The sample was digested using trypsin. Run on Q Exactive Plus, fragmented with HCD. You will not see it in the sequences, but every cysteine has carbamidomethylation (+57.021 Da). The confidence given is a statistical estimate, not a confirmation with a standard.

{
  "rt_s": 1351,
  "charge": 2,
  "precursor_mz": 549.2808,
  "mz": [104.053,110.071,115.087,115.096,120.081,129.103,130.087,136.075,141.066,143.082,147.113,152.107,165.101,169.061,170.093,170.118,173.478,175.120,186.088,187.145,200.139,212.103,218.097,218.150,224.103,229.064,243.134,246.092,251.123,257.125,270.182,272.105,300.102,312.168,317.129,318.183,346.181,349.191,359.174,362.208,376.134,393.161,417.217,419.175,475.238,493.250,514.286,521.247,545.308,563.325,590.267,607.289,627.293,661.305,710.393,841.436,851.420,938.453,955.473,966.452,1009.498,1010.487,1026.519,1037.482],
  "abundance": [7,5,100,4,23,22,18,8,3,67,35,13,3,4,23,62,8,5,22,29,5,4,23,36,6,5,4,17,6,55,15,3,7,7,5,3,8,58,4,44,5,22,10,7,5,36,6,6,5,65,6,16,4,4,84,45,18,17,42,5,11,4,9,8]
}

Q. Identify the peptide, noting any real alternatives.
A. AANMFK[+86.0368]MAK
Match probability: 0.90

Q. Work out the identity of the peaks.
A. {"147.113": "y1", "218.150": "y2", "349.191": "y3", "563.325": "y4", "710.393": "y5", "841.436": "y6", "955.473": "y7", "1026.519": "y8", "143.082": "b2", "257.125": "b3", "129.103": "y1-H2O", "130.087": "y1-NH3", "200.139": "y2-H2O", "938.453": "y7-NH3", "115.087": "a2", "186.088": "int(AN)", "218.097": "int(NM-CO)", "246.092": "int(NM)", "317.129": "int(ANM)", "318.183": "int(K[+86.0368]M-CO)", "346.181": "int(K[+86.0368]M)", "362.208": "int(FK[+86.0368])", "393.161": "int(NMF)", "417.217": "int(K[+86.0368]MA)", "493.250": "int(MFK[+86.0368])", "607.289": "int(NMFK[+86.0368])", "104.053": "imm M", "120.081": "imm F"}

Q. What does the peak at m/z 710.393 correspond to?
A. Peak m/z 710.393 -> y5: the last 5 residues (FKMAK), charge 1+.

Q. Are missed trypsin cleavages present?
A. Missed sites: 0.

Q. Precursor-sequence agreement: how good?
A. Calc. m/z 549.2777, error +5.6 ppm.

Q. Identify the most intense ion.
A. That peak, m/z 115.087, is a2: the first 2 residues (AA), charge 1+, minus CO.